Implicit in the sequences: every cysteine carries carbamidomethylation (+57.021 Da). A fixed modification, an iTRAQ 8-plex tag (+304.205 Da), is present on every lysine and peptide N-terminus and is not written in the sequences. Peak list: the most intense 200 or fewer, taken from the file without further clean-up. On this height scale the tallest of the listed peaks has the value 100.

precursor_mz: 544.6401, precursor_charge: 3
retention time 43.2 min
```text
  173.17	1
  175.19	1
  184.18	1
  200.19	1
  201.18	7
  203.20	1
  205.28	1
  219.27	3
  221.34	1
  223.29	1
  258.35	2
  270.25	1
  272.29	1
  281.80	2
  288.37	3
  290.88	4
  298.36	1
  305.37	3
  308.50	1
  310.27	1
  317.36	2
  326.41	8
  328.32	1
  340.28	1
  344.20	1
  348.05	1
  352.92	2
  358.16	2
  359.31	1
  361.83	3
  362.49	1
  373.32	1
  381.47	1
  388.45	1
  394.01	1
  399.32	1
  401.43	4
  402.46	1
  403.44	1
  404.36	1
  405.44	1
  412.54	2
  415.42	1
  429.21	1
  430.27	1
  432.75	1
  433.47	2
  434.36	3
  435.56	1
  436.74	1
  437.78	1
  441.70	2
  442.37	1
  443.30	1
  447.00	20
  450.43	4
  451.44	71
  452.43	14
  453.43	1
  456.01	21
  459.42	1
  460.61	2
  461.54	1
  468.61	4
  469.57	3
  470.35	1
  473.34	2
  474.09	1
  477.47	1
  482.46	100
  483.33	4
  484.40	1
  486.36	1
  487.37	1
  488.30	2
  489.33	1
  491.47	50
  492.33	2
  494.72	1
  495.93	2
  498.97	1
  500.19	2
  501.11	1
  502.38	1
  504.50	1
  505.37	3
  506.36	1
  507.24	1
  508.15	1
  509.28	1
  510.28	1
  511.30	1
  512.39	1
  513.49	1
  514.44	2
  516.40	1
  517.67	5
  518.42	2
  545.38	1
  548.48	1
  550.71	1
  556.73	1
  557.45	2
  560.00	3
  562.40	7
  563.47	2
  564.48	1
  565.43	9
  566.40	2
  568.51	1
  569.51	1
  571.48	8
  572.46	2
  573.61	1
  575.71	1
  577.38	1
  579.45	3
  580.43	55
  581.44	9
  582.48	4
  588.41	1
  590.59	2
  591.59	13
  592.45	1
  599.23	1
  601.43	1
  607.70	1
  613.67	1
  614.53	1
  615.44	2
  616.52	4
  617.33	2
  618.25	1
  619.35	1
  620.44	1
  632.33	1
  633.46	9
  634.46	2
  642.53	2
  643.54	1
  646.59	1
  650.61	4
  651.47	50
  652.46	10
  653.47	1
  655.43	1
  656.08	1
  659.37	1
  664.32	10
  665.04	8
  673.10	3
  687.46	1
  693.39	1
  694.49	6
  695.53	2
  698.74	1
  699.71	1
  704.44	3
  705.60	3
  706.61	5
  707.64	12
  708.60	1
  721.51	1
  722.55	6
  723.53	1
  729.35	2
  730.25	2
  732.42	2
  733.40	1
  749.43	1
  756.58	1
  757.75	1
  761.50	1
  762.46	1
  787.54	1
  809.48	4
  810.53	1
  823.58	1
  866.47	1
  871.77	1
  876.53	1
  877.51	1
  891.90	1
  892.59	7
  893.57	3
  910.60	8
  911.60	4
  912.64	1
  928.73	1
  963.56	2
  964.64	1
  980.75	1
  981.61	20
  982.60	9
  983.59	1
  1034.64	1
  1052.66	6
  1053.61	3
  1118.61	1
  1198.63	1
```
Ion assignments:
y2++	290.88
y3++	326.41
y4++	361.83
y1-NH3	434.36
b5-H2O++	447.00
y1	451.44
b5++	456.01
b6-H2O++	482.46
b6++	491.47
y2-H2O	562.40
y2-H2O isotope	563.47
b2	565.43
b2 isotope	566.40
y2	580.43
y2 isotope	581.44
b8++	591.59
y3-H2O	633.46
y3-H2O isotope	634.46
y3	651.47
y3 isotope	652.46
b3	694.49
b3 isotope	695.53
y4	722.55
y4 isotope	723.53
b4	809.48
b4 isotope	810.53
b5-H2O	892.59
b5-H2O isotope	893.57
b5	910.60
b5 isotope	911.60
b6-H2O	963.56
b6-H2O isotope	964.64
b6	981.61
b6 isotope	982.60
b7	1052.66
b7 isotope	1053.61
Proposed peptides:
1. FIEDTAAEK	very strong
Formula: C59[13C]14H118N16[15N]2O23; Precursor error: -2.6 ppm; Cleavages seen: 7 of 8; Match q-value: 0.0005; Stretches of unproven order: F1-I2

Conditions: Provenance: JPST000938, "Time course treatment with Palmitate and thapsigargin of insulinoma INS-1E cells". The origin of the sample is Rattus rattus. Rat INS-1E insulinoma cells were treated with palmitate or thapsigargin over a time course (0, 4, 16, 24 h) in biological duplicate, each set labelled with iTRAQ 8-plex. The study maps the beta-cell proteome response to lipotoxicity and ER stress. Conditions of this sample: material: INS-1E insulinoma cells; strain: INS-1E. For digestion, trypsin was used. MS/MS on LTQ Orbitrap Velos, fragmentation by CID. Fragment masses are of low resolution, good to about 0.5 m/z.